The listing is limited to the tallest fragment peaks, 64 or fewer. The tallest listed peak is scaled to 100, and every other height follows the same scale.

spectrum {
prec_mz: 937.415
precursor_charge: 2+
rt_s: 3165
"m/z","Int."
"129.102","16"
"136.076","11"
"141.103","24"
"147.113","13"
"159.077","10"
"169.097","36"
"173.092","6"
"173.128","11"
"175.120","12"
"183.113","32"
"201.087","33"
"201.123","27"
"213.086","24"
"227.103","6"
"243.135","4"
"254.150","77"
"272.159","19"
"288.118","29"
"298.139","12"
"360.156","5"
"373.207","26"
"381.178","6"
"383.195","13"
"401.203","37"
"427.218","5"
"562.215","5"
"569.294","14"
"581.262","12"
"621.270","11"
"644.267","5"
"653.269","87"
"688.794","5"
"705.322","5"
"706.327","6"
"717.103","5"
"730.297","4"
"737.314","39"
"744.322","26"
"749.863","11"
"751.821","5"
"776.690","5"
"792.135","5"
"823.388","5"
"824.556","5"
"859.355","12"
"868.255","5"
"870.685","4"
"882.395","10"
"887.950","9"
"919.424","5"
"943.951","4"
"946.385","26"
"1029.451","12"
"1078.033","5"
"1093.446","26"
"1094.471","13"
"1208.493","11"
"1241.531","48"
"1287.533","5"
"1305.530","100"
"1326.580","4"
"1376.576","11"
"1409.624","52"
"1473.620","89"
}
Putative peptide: LSAEPAPDFSDYSEM[Oxidation]AK
Posterior probability: 99%
Modified residues: oxidation on M15
Chemical formula: C81H120N18O31S
Calculated mass: 1872.8088 Da
Share of listed intensity explained: 89%
Cleavages seen: 12 of 16
Order taken from the database: L1-S2, S13-A16
Peak identities: 129.102 [y1-H2O], 136.076 [Y immonium], 141.103 [int. PA-CO], 147.113 [y1], 159.077 [int. SA], 169.097 [int. PA], 173.092 [int. AE-CO], 173.128 [a2], 183.113 [b2-H2O], 201.087 [int. AE], 201.123 [b2], 213.086 [int. PD], 227.103 [int. EP], 254.150 [b3-H2O], 272.159 [b3], 288.118 [int. SAE], 298.139 [int. AEP], 360.156 [int. PDF], 373.207 [a4], 381.178 [int. PAPD], 383.195 [b4-H2O], 401.203 [b4], 562.215 [int. PDFSD], 569.294 [b6], 581.262 [y5], 621.270 [y11-CH4SO++], 644.267 [y11-H2O++], 653.269 [y11++], 688.794 [y12++], 737.314 [y13++], 744.322 [y6], 859.355 [y7], 946.385 [y8], 1029.451 [y9-CH4SO], 1093.446 [y9], 1208.493 [y10], 1241.531 [y11-CH4SO], 1287.533 [y11-H2O], 1305.530 [y11], 1376.576 [y12], 1409.624 [y13-CH4SO], 1473.620 [y13]

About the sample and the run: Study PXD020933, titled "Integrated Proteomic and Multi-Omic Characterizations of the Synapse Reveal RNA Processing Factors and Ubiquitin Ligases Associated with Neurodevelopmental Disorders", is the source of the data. The study's record names Homo sapiens and Mus musculus. Sample conditions: strain: hiPSC-derived induced neurons; material: induced neurons; time: 3 weeks; extract: postsynaptic density fraction. Digest: trypsin. Run on Q Exactive, fragmented with HCD.